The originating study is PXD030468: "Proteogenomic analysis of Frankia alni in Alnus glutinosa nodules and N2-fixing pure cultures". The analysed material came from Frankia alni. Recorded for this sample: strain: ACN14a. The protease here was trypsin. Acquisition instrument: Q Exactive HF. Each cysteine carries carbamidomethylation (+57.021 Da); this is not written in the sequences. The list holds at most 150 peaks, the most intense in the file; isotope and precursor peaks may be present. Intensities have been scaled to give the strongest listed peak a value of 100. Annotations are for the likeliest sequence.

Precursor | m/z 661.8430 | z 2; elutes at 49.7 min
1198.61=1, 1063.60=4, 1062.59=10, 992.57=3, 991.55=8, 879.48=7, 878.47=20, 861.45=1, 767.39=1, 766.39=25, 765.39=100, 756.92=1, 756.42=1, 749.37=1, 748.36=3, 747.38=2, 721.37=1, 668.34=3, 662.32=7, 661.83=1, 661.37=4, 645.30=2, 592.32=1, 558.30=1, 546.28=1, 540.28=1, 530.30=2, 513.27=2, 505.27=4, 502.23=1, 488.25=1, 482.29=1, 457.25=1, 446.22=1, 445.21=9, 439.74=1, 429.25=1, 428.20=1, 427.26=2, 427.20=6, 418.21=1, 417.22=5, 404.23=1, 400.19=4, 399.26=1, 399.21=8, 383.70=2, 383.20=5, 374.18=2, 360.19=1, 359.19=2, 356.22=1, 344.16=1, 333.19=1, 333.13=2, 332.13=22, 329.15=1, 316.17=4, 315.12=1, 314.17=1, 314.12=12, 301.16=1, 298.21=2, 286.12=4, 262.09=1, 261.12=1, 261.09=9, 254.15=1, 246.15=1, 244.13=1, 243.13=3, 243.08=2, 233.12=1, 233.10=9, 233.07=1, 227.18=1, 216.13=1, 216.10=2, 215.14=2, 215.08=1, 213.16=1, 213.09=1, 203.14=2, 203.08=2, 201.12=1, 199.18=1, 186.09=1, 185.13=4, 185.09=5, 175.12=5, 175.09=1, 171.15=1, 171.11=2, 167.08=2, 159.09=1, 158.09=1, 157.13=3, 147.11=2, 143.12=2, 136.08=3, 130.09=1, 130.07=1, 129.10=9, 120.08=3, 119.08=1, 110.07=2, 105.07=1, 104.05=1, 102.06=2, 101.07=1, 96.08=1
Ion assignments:
* 175.12 = y1 +R
* 246.15 = y2 +A
* 333.19 = y3 +S
* 404.23 = y4 +A
* 505.27 = y5 +T
* 668.34 = y6 +Y
* 765.39 = y7 +P
* 383.20 = y7++
* 878.47 = y8 +L
* 439.74 = y8++
* 991.55 = y9 +L
* 1062.59 = y10 +A
* 261.09 = b2 +EM
* 332.13 = b3 +A
* 445.21 = b4 +L
* 558.30 = b5 +L
* 158.09 = y1-NH3
* 488.25 = y5-NH3
* 747.38 = y7-H2O
* 748.36 = y7-NH3
* 861.45 = y8-NH3
* 243.08 = b2-H2O
* 314.12 = b3-H2O
* 427.20 = b4-H2O
* 540.28 = b5-H2O
* 102.06 = a1
* 233.10 = a2
* 417.22 = a4
* 530.30 = a5
* 157.13 = internal AL-CO
* 175.09 = internal MA-CO
* 185.13 = internal AL
* 199.18 = internal LL-CO
* 203.08 = internal MA
* 227.18 = internal LL
* 261.12 = internal PY
* 298.21 = internal ALL
* 316.17 = internal MAL
* 429.25 = internal MALL
* 104.05 = imm(M)
* 136.08 = imm(Y)
* 262.09 = b2 iso1
* 315.12 = b3-H2O iso1
* 333.13 = b3 iso1
* 383.70 = y7++ iso1
* 428.20 = b4-H2O iso1
* 446.22 = b4 iso1
* 749.37 = y7-NH3 iso1
* 766.39 = y7 iso1
* 767.39 = y7 iso2
* 879.48 = y8 iso1
* 1063.60 = y10 iso1
Possible identities:
#1 EMALLPYTASAR 99%
Elemental formula: C58H95N15O18S
Theoretical neutral mass: 1321.6700 Da
Matched intensity: 76%
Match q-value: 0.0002
Protein: Small ribosomal subunit protein bS18B (rpsR2, Q0RAR6)
Residues: 62-73
Measured neutral mass: 1321.671 Da
Residues whose order the peaks leave open: E1-M2